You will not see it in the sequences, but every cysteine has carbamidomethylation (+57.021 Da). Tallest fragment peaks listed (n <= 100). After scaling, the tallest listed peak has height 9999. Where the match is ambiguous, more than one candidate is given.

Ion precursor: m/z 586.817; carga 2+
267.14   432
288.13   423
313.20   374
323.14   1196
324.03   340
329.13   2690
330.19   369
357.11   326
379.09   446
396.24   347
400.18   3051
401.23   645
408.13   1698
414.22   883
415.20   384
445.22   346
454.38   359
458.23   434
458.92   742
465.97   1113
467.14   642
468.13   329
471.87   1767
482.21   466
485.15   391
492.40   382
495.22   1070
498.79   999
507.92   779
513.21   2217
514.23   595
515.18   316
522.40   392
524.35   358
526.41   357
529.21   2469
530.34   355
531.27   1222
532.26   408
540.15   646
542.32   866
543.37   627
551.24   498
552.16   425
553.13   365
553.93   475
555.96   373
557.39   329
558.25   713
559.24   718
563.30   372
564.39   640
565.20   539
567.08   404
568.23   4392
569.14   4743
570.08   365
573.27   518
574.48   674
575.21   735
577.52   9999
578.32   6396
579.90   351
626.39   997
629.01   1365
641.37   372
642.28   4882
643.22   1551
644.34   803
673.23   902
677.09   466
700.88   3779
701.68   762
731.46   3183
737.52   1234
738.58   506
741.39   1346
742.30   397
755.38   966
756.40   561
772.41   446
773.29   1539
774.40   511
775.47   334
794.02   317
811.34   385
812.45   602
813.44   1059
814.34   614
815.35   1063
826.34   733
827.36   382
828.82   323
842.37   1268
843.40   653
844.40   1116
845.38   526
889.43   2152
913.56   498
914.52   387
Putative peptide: TGTATVLEAPGR
Estimated confidence: near certain, 99%
Next best: none
Calculated mass: 1171.6197 Da
Share of listed intensity explained: 39%
Bond coverage: 6 of 11
Protein match: Uncharacterized protein (CHLRE_08g366150v5, A0A2K3DGW4)
Protein positions: 277-288
Order not shown by the fragments: T1-A4, P10-R12
Peak labels:
ion	m/z
y3	329.13
y4	400.18
y5	529.21
y6	642.28
y7	741.39
y8	842.37
b6	531.27
b8	773.29
b9	844.40
b5-H2O	414.22
b6-H2O	513.21
b7-H2O	626.39
b8-H2O	755.38
b9-H2O	826.34
precursor-H2O^2	577.52
y4 iso1	401.23
b6-H2O iso1	514.23
y5 iso1	530.34
b6 iso1	532.26
y6 iso1	643.22
y7 iso1	742.30
b8-H2O iso1	756.40
b8 iso1	774.40
b9-H2O iso1	827.36
y8 iso1	843.40
b9 iso1	845.38

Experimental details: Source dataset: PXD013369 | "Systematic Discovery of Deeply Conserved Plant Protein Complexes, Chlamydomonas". The analysed material came from Chlamydomonas reinhardtii. Experimental condition: run type: fraction series; strain: UTEX 2337 (cell wall-less); material: whole cells; extract: nuclear extract (CelLytic PN kit); method: size exclusion fractionation (BioSep-SEC-s4000), Orbitrap Fusion; fraction: 14. The digesting enzyme was trypsin. Fragment masses are of low resolution, good to about 0.5 m/z.